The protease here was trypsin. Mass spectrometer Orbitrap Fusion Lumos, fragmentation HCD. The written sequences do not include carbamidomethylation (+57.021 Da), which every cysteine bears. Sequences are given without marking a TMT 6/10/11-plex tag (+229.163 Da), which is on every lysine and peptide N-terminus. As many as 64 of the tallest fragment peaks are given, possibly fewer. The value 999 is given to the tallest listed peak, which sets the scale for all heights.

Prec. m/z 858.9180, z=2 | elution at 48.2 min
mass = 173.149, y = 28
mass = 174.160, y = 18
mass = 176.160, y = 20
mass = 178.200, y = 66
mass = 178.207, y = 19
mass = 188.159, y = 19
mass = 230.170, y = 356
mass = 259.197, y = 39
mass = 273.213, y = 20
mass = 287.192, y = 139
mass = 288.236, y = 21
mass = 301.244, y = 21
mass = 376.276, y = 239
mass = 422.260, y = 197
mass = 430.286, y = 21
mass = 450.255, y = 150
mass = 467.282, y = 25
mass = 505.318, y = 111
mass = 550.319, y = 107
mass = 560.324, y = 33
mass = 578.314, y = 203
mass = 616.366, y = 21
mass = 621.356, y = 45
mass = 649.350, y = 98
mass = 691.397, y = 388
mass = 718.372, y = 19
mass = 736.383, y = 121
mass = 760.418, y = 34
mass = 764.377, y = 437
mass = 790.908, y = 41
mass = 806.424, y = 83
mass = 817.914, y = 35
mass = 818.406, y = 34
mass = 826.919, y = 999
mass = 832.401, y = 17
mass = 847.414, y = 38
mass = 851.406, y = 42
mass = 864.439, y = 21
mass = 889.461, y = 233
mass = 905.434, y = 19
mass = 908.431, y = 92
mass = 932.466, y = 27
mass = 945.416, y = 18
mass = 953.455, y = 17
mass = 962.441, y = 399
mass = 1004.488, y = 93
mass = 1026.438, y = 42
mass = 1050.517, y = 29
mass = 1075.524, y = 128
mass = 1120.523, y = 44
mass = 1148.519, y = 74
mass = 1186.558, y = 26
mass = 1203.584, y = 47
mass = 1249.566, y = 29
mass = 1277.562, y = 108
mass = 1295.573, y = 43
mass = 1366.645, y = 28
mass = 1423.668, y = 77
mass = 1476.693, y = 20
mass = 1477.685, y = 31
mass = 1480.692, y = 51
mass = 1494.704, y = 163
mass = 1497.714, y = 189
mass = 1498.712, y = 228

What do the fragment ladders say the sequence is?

The uncharged mass of the precursor at m/z 858.9180 (2+) is 1715.821 Da.

y ladder from the C-terminus, baseline water + proton = 19.018:
y1 376.276: +357.258 = K(+229.16)
y2 505.318: +129.042 = E
y3 691.397: +186.079 = W
y4 806.424: +115.027 = D
y5 953.455: +147.031 = M(+15.99)
How far from the last y ion to MH+? 763.37 = unidentified residues

b series, read from the N-terminus, beginning at a proton (1.007):
b1 287.192: +286.185 = G with the terminal +229.16
b2 450.255: +163.063 = Y
b3 578.314: +128.059 = Q
b4 649.350: +71.036 = A
b5 764.377: +115.027 = D
b7 1026.438: +262.061 = a mass that would fit D + M(+15.99), or M + M
Subtracting water and the last b ion from MH+: 672.38 = unidentified residues

Match = GYQADM(ox)DWEK, mass (calc.) = 1715.823 Da.

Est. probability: 99%
Fragment ions: tag ion 230.170, a1 259.197, b1 287.192, y1 376.276, a2 422.260, b2 450.255, y2 505.318, a3 550.319, b3 578.314, a4 621.356, b4 649.350, y3 691.397, a5 736.383, b5 764.377, y4 806.424, precursor-CH4SO++ 826.919, b6-CH4SO 847.414, y5-CH4SO 889.461, y5 953.455, b7-CH4SO 962.441, y6-CH4SO 1004.488, b7 1026.438, y7-CH4SO 1075.524, b8-CH4SO 1148.519, y8-CH4SO 1203.584, y8-H2O 1249.566, b9-CH4SO 1277.562, y9-CH4SO 1366.645